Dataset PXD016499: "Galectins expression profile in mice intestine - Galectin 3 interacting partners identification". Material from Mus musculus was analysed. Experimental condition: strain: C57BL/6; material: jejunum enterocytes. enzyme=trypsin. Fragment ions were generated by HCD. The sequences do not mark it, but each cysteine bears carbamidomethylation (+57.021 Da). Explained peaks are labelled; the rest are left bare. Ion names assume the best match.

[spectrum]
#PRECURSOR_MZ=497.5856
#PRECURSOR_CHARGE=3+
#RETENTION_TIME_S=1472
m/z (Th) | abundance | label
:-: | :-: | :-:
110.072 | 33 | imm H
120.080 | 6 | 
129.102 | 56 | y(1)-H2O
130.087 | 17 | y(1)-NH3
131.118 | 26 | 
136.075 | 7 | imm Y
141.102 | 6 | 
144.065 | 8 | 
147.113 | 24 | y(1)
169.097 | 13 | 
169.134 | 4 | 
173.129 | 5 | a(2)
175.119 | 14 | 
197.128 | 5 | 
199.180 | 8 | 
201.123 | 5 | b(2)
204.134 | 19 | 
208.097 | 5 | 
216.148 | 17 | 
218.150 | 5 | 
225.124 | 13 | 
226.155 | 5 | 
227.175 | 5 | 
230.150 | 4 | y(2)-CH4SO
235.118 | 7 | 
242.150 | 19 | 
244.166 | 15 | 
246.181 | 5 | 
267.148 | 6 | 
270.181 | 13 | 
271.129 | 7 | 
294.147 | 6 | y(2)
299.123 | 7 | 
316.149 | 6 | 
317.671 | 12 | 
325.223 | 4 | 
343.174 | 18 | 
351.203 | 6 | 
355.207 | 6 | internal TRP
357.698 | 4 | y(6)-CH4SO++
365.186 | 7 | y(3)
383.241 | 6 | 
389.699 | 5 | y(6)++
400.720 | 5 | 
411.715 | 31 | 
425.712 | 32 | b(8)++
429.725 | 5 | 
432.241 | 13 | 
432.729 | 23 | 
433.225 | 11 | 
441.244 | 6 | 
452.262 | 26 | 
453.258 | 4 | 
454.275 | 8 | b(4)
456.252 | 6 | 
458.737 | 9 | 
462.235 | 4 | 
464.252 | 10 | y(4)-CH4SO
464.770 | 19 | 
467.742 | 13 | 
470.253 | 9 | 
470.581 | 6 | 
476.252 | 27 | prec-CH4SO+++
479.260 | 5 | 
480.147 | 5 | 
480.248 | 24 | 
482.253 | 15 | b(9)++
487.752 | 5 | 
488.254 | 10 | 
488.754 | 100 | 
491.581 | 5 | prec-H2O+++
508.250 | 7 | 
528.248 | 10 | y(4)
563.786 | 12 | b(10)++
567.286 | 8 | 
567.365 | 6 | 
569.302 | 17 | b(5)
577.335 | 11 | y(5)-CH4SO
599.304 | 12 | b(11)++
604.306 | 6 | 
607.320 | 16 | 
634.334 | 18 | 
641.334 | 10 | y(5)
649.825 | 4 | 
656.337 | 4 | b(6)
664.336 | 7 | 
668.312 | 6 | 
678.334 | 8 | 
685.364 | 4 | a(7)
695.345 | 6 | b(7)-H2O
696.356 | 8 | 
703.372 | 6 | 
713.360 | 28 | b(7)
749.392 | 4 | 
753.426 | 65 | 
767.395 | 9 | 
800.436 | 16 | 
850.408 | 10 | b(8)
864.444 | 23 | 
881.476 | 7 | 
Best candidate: VTRPDSGHLYAM[+15.9949]K, probability 0.99
Modified residues: oxidation on M12
Calculated mass: 1489.7347 Da
Bond coverage: 10 of 12
Source protein: Ribosomal protein S6 kinase alpha-1 (Rps6ka1, P18653)
Position in protein: 82-94
Organism: Mus musculus
Precursor neutral mass: 1489.735 Da
Residues whose order the peaks leave open: V1-T2, R3-P4
Probable co-eluting peptide: LQGEIAHVK, 2+, precursor 497.79. Ions: b(2) at 242.15, y(2) at 246.18, y(3) at 383.24, y(5) at 567.37, b(7) at 749.39, y(7) at 753.43